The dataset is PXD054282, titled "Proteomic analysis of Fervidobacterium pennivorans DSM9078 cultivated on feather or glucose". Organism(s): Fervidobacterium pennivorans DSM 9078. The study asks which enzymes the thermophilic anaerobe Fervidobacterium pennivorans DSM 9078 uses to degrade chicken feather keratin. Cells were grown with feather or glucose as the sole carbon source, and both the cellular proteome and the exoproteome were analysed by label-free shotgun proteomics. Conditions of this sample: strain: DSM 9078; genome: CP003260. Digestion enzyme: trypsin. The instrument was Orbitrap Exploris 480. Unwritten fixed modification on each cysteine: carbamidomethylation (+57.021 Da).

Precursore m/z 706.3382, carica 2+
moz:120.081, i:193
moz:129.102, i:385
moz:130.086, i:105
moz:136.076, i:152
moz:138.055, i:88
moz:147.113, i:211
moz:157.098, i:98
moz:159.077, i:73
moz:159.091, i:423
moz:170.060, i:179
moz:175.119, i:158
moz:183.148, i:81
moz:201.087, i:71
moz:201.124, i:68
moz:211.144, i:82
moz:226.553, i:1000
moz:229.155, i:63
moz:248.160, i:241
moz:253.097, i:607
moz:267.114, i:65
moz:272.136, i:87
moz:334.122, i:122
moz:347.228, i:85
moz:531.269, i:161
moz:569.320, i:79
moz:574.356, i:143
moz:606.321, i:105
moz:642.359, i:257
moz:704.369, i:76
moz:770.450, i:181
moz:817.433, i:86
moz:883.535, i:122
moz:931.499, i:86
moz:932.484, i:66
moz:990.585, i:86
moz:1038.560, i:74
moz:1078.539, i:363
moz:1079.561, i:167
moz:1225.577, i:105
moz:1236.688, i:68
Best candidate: WM[Oxidation]FNDQGGIVTK (very high)
Modified residues: oxidation on M2 | Molecular formula: C63H94N16O19S | Precursor mass error: +1.2 ppm | Explained intensity: 39% | Bond coverage: 8 of 11 | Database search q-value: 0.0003 | Protein match: Carbohydrate ABC transporter membrane protein 1, CUT1 family (Ferpe_0505, H9UAV0) | Protein positions: 126-137 | Organism: Fervidobacterium pennivorans | Neutral mass: 1410.662 Da | Residues whose order the peaks leave open: D5-Q6, G7-I9
Interpreted peaks: imm F at 120.081 | y1-18 at 129.102 | y1-17 at 130.086 | y1 at 147.113 | imm W at 159.091 | y2 at 248.160 | b2 at 334.122 | y3 at 347.228 | y10-17(2+) at 531.269 | y6 at 574.356 | y8 at 817.433 | y9 at 931.499 | y10 at 1078.539 | y11 at 1225.577